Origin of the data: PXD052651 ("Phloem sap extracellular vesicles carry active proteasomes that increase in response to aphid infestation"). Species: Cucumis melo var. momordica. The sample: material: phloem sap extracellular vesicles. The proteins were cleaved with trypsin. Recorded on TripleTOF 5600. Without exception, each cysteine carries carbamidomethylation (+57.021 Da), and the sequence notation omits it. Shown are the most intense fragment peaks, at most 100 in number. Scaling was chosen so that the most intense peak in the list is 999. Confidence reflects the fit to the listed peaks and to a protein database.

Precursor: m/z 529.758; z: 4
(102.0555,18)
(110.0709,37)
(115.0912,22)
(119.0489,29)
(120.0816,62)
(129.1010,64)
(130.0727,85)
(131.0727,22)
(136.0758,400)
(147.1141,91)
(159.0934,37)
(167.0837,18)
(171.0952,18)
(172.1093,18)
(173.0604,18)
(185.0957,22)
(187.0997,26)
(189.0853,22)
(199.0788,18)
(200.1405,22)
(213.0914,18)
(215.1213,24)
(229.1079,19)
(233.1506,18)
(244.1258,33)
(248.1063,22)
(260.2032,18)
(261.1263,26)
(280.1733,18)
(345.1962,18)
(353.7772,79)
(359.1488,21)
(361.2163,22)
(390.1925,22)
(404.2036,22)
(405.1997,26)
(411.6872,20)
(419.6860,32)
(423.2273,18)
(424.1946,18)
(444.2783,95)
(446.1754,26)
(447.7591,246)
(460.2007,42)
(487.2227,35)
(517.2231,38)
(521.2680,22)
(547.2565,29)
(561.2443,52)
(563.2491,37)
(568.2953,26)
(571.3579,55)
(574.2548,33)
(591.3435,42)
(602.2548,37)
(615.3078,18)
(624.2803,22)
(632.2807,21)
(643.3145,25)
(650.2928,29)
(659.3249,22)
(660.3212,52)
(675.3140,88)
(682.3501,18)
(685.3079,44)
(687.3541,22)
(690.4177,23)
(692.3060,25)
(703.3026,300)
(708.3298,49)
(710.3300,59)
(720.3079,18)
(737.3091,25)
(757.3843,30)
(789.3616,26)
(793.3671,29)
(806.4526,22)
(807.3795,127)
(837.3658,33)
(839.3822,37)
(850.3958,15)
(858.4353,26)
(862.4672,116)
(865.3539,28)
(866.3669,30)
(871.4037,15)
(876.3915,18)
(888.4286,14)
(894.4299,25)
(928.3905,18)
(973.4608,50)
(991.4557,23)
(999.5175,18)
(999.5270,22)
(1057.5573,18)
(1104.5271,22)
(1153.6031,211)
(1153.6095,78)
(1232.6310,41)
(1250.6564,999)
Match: TDKDGWYPPGHGDVFPSLK (almost certain)
Molecular formula: C98H138N24O29 | Theoretical neutral mass: 2115.0062 Da | Matched intensity: 52% | Bonds covered: 11 of 18 | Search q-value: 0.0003 | Measured neutral mass: 2115.003 Da | Residues whose order the peaks leave open: T1-D4, P9-G10, G12-D13, P16-L18
Identified fragments: 1250.6564: y12; 136.0758: immonium Y; 703.3026: b6; 1153.6031: y11; 862.4672: y8; 444.2783: y4; 147.1141: y1; 129.1010: y1-H2O; 120.0816: immonium F; 561.2443: internal-PPGHGD; 460.2007: b4; 591.3435: y5; 1232.6310: y12-H2O; 517.2231: b5; 110.0709: immonium H; 159.0934: immonium W; 866.3669: b7; 568.2953: y11-H2O^2; 690.4177: y6; 999.5270: y9; 189.0853: a2; 423.2273: y8-NH3^2; 876.3915: b16-H2O^2